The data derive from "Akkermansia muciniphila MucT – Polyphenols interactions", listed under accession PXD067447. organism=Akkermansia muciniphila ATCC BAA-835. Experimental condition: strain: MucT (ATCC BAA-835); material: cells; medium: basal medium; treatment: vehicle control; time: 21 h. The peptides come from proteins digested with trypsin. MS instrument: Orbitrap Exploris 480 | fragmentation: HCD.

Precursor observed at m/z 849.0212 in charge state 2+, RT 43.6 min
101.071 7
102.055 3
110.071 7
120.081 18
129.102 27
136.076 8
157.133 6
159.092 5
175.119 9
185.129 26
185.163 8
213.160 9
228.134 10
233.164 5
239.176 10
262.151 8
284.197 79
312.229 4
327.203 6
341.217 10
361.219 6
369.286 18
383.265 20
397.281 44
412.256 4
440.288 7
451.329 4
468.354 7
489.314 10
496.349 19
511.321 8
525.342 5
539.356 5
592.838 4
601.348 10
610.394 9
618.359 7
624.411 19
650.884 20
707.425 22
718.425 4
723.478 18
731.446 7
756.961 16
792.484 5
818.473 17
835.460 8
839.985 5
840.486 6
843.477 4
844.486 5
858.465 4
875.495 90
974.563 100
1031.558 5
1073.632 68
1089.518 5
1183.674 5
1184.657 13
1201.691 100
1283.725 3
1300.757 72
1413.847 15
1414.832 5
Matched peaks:
101.071  Imm-Q
102.055  Imm-E
157.133  a2
175.119  y1
185.129  b2
185.163  int(VI-CO)
213.160  int(VI)
228.134  int(VQ)
262.151  y2
284.197  b3
312.229  int(VIV)
327.203  int(VQV)
341.217  int(IVQ)
361.219  y3
369.286  a4
383.265  int(AVIV)
397.281  b4
440.288  int(VIVQ)
468.354  a5
489.314  y4
496.349  b5
592.838  y11-NH3^2
601.348  y11^2
618.359  y5
624.411  b6
650.884  y12^2
707.425  y13^2
723.478  b7
731.446  y6
756.961  y14^2
792.484  y15^2
818.473  y7
858.465  y8-NH3
875.495  y8
974.563  y9
1073.632  y10
1183.674  y11-H2O
1184.657  y11-NH3
1201.691  y11
1283.725  y12-NH3
1300.757  y12
1413.847  y13
Peptide call: LAVIVQVVGSLEKVSR
Confidence: confident, 99%
Formula: C76H137N21O22
Calculated mass: 1696.0247 Da
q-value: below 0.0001
Residues the ladder does not order: none